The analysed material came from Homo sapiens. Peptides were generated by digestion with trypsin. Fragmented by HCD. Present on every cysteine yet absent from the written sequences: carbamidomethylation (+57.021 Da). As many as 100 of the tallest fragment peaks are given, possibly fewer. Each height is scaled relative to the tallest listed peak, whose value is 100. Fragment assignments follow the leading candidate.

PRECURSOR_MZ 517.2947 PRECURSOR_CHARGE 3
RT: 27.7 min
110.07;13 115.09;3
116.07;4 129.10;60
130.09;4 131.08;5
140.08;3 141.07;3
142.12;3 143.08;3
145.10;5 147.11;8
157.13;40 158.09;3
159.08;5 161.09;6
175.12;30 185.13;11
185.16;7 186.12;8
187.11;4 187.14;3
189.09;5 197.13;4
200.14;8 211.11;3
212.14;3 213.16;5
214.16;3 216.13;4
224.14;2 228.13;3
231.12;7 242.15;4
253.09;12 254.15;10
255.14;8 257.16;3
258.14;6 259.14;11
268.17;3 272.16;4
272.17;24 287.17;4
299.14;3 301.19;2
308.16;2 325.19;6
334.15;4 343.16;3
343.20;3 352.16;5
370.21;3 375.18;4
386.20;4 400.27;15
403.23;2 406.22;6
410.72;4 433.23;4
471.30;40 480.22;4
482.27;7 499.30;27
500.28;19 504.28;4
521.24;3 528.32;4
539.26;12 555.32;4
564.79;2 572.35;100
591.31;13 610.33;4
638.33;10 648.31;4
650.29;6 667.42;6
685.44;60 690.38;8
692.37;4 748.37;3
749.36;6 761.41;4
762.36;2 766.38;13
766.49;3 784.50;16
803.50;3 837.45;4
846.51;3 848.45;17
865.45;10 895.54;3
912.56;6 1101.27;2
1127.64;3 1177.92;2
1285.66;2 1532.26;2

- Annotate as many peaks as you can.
  110.07 → imm. H
131.08 → a2+
141.07 → b2-H2O+
158.09 → y1-NH3+
159.08 → b2+
175.12 → y1+
185.16 → int VL-CO
186.12 → int GK
200.14 → int AK
213.16 → int VL
228.13 → int VQ
253.09 → int HD
255.14 → y2-NH3+
272.17 → y2+
287.17 → b3+
301.19 → int TAK
343.16 → int DVQ
352.16 → int HDV
375.18 → b7-NH3++
400.27 → y3+
406.22 → b4-H2O+
433.23 → b8++
471.30 → y4+
480.22 → int HDVQ
521.24 → b5-H2O+
539.26 → b5+
555.32 → y5-NH3+
572.35 → y5+
638.33 → b6+
667.42 → y6-H2O+
685.44 → y6+
748.37 → b7-H2O+
749.36 → b7-NH3+
766.38 → b7+
766.49 → y7-H2O+
784.50 → y7+
837.45 → a8+
865.45 → b8+
895.54 → y8-NH3+
912.56 → y8+

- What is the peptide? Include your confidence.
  {"TGKHDVQVLTAKPR": "fairly confident, 90%"}

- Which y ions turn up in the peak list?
  y1, y2, y3, y4, y5, y6, y7 and y8.

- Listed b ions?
  b2, b3, b5, b6, b7 and b8.

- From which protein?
  Chondroitin sulfate proteoglycan 4 (CSPG4, Q6UVK1), residues 2252 to 2265.

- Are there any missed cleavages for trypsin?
  It contains 1, located after K3.